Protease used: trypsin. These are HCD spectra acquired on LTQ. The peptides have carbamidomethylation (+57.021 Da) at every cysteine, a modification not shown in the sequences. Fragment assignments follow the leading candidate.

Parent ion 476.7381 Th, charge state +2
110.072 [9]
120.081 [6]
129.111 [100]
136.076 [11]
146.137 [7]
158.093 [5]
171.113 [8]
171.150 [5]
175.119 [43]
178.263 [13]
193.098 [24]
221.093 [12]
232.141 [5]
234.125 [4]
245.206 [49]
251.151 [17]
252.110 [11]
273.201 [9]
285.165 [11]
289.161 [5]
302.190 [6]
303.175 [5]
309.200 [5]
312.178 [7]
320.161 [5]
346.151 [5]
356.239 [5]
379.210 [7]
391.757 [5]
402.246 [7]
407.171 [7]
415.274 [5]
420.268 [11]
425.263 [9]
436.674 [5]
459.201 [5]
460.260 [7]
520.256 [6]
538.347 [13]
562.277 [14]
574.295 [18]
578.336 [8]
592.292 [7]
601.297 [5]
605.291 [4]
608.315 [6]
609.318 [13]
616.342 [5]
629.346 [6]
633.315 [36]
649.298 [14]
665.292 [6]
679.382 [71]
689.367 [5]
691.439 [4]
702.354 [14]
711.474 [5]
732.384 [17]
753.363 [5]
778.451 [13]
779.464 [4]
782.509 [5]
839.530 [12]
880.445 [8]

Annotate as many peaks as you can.
m/z 175.119: y1
m/z 633.315: y5
m/z 193.098: a2
m/z 732.384: y6
m/z 562.277: y4
m/z 221.093: b2
m/z 136.076: immonium Y
m/z 402.246: y3
m/z 158.093: y1-17
m/z 320.161: b3
m/z 459.201: int. ACLN
m/z 289.161: y2

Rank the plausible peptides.
GYVACLNR
Probability: 99%

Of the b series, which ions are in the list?
b2 and b3.

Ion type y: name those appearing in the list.
y1, y2, y3, y4, y5 and y6.

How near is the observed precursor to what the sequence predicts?
m/z calculated: 476.7371. Resulting error: +2.1 ppm.